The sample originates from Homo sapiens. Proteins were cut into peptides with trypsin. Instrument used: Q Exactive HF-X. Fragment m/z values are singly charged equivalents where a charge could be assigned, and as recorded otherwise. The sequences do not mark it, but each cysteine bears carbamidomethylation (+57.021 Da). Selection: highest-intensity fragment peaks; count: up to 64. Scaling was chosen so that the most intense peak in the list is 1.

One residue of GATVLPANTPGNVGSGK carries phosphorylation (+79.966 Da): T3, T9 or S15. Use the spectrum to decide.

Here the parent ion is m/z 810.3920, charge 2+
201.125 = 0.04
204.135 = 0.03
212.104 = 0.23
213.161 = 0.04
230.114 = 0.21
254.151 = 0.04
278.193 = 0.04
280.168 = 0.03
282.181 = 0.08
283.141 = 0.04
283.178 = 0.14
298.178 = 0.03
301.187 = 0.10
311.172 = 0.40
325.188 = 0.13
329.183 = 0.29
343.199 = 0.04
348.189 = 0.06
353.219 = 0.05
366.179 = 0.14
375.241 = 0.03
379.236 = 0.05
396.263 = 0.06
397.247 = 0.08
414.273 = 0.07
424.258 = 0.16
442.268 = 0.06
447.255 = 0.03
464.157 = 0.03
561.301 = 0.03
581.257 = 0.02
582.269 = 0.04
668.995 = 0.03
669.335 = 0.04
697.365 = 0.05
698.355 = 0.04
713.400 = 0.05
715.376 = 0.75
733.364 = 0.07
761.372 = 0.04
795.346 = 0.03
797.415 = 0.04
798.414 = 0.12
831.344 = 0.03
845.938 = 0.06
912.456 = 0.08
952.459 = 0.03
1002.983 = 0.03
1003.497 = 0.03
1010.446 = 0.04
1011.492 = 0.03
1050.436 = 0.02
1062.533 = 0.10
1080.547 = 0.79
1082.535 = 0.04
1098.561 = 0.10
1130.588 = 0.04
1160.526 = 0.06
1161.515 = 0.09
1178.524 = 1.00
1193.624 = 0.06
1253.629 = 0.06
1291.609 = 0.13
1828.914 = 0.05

The signal assigned to b3 at 230.114, b4 at 329.183 and y12 at 1178.524 is compatible with T9 and not with T3. Take y4 at 348.189, y6 at 561.301 and y8 at 715.376: this evidence fits T9 and not S15. The site is T9, that is, GATVLPANT[+79.9663]PGNVGSGK.

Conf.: almost certain
Peak assignments:
mz,ion
201.125,TV internal
204.135,y2
212.104,b3-H2O
213.161,VL internal
230.114,b3
282.181,LPA internal
283.141,PAN internal
301.187,a4
311.172,b4-H2O
329.183,b4
348.189,y4
414.273,a5
424.258,b5-H2O
442.268,b5
447.255,y5
464.157,PANT[+79.9663] internal
561.301,y6
581.257,y12-NH3 2+
697.365,y8-H2O
698.355,y8-NH3
715.376,y8
798.414,y9-H3PO4
912.456,y10-H3PO4
1080.547,y12-H3PO4
1178.524,y12
1193.624,y13-H3PO4
1291.609,y13